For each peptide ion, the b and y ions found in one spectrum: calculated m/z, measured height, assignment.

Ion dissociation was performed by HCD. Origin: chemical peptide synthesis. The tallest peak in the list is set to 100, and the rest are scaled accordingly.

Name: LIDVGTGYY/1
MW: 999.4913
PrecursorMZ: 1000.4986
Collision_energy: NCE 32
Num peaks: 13
182.0812 10 y1
227.1754 23 b2
342.2024 100 b3
345.1445 17 y2
402.1660 5 y3
441.2708 4 b4
498.2922 5 b5
503.2137 5 y4
560.2351 5 y5
599.3399 4 b6
656.3614 6 b7
659.3035 5 y6
819.4247 2 b8

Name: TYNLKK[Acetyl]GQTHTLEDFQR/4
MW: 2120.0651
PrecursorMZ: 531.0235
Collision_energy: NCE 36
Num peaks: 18
175.1190 61 y1
265.1183 31 b2
303.1775 7 y2
450.2459 100 y3
523.2567 30 y8^2
543.9496 11 y13^3
565.2729 51 y4
619.6586 25 y15^3
666.3206 52 y11^2
694.3155 76 y5
751.3734 90 y12^2
807.3995 76 y6
815.4208 65 y13^2
871.9628 9 y14^2
908.4472 95 y7
1045.5061 27 y8
1146.5538 10 y9
1331.6339 13 y11

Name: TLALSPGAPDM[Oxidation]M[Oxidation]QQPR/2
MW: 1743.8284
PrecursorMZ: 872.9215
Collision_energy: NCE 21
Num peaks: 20
215.1390 3 b2
272.1717 9 y2
286.1761 12 b3
399.2602 11 b4
486.2922 35 b5
583.3450 2 b6
630.2790 100 y11^2
640.3665 3 b7
673.7950 38 y12^2
711.4036 27 b8
730.3370 13 y13^2
765.8556 12 y14^2
822.3597 2 y6
1034.4393 43 y8
1105.4764 4 y9
1162.4979 5 y10
1259.5507 69 y11
1345.6127 1 b13
1346.5828 14 y12
1473.6713 3 b14

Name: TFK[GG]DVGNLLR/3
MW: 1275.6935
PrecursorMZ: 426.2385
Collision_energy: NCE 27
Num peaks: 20
175.1190 22 y1
201.1472 3 y3^2
246.1343 2 b3^2
249.1234 17 b2
258.1686 2 y4^2
288.2030 50 y2
303.6477 4 b4^2
353.1819 1 b5^2
401.2871 44 y3
491.2613 5 b3
514.7960 33 y8^2
515.3300 44 y4
572.3515 100 y5
588.3302 9 y9^2
606.2882 12 b4
671.4199 21 y6
705.3566 5 b5
762.3781 6 b6
786.4468 23 y7
876.4210 4 b7

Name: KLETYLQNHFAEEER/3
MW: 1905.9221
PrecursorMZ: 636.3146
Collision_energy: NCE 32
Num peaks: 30
175.1190 38 y1
242.1863 21 b2
304.1616 69 y2
371.2289 12 b3
433.2041 21 y3
459.2092 25 y7^2
472.2766 4 b4
516.2307 12 y8^2
564.2958 21 b9^2
580.2599 12 y9^2
633.2839 100 y5
635.3399 12 b5
636.8020 35 y10^2
637.8300 8 b10^2
673.3486 4 b11^2
718.3337 31 y11^2
737.8699 2 b12^2
748.4240 10 b6
768.8575 52 y12^2
780.3522 100 y6
802.3912 10 b13^2
833.3788 75 y13^2
876.4825 6 b7
889.9208 69 y14^2
917.4112 35 y7
990.5255 15 b8
1031.4541 42 y8
1127.5844 4 b9
1159.5127 29 y9
1272.5967 12 y10

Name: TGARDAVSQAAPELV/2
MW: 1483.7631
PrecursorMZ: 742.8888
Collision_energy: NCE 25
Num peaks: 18
231.1703 8 y2
443.7225 2 b9^2
457.2657 75 y4
479.2411 11 b10^2
514.7596 14 b11^2
528.3028 9 y5
563.2860 3 b12^2
572.2787 3 b6
599.3399 2 y6
627.8073 17 b13^2
671.3471 9 b7
684.3493 11 b14^2
758.3792 2 b8
814.4305 2 y8
886.4377 6 b9
957.4749 14 b10
1028.5120 100 b11
1254.6073 6 b13

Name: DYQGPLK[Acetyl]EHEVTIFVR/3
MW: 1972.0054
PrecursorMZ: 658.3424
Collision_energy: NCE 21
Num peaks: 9
279.0975 11 b2
407.1561 8 b3
464.1776 5 b4
565.3036 5 y9^2
635.3875 2 y5
650.3564 5 y10^2
755.4248 26 y12^2
783.9355 100 y13^2
847.9648 19 y14^2

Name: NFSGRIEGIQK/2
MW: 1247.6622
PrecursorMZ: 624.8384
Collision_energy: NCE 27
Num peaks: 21
147.1128 40 y1
262.1186 26 b2
275.1714 29 y2
349.1506 4 b3
388.2554 3 y3
431.2143 4 b8^2
445.2769 30 y4
487.7563 6 b9^2
494.2827 17 y9^2
551.7856 6 b10^2
562.2732 6 b5
567.8170 26 y10^2
574.3195 5 y5
675.3573 5 b6
687.4036 4 y6
804.3999 31 b7
861.4213 21 b8
900.5261 10 y8
974.5054 100 b9
987.5582 42 y9
1102.5640 58 b10

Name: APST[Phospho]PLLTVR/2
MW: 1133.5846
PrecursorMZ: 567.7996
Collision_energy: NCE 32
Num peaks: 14
169.0972 19 b2
175.1190 9 y1
256.1292 8 b3
274.1874 3 y2
349.7316 8 y6^2
375.2350 10 y3
437.1432 6 b4
488.3191 16 y4
532.2810 45 y9^2
601.4032 10 y5
698.4559 100 y6
879.4700 3 y7
966.5020 13 y8
1063.5547 2 y9

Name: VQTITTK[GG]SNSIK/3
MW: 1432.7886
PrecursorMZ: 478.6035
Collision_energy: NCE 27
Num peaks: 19
147.1128 51 y1
228.1343 80 b2
260.1969 15 y2
329.1819 20 b3
347.2289 13 y3
395.7245 15 y6^2
442.2660 8 b4
446.2484 37 y7^2
461.2718 26 y4
496.7722 59 y8^2
544.2908 5 b9^2
548.3038 100 y5
553.3142 19 y9^2
603.8381 66 y10^2
667.8674 19 y11^2
790.4418 32 y6
891.4894 29 y7
992.5371 73 y8
1105.6212 4 y9

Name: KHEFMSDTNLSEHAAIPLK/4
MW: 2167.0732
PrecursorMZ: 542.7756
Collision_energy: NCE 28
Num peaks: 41
147.1128 31 y1
260.1969 7 y2
266.1612 11 b2
271.6397 6 b4^2
337.1600 21 b5^2
357.2496 100 y3
375.2371 20 y7^2
380.6760 13 b6^2
395.2037 14 b3
431.9102 8 y12^3
438.1895 44 b7^2
439.7584 6 y8^2
470.3337 8 y4
483.2744 48 y9^2
488.7133 10 b8^2
499.2632 4 y14^3
519.5648 4 b13^3
539.8164 58 y10^2
541.3708 15 y5
542.2722 87 b4
542.9434 10 y15^3
545.7347 8 b9^2
566.9229 6 b15^3
596.8379 73 y11^2
612.4079 24 y6
645.7928 3 b11^2
647.3617 72 y12^2
673.3126 21 b5
674.6631 3 b18^3
704.8752 52 y13^2
748.3912 92 y14^2
760.3447 11 b6
813.9114 7 y15^2
849.8807 21 b15^2
875.3716 15 b7
878.5094 7 y8
906.4227 20 b16^2
965.5414 20 y9
976.4193 1 b8
1078.6255 3 y10
1090.4623 4 b9

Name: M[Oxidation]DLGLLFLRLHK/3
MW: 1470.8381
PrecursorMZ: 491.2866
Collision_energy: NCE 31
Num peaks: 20
147.1128 26 y1
263.0696 33 b2
376.1537 16 b3
397.2558 2 y3
407.2583 11 y6^2
433.1751 2 b4
463.8004 30 y7^2
520.3424 12 y8^2
546.2592 2 b5
548.8531 100 y9^2
553.3569 8 y4
594.8441 3 b10^2
605.3951 36 y10^2
662.9086 24 y11^2
666.4410 15 y5
813.5094 29 y6
926.5934 14 y7
1039.6775 2 y8
1075.5969 2 b9
1096.6990 3 y9

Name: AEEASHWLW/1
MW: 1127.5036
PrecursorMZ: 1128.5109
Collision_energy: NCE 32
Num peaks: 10
201.0870 7 b2
318.1812 2 y2
330.1296 10 b3
401.1667 6 b4
488.1987 10 b5
625.2576 81 b6
641.3195 14 y4
728.3515 5 y5
811.3369 100 b7
924.4210 58 b8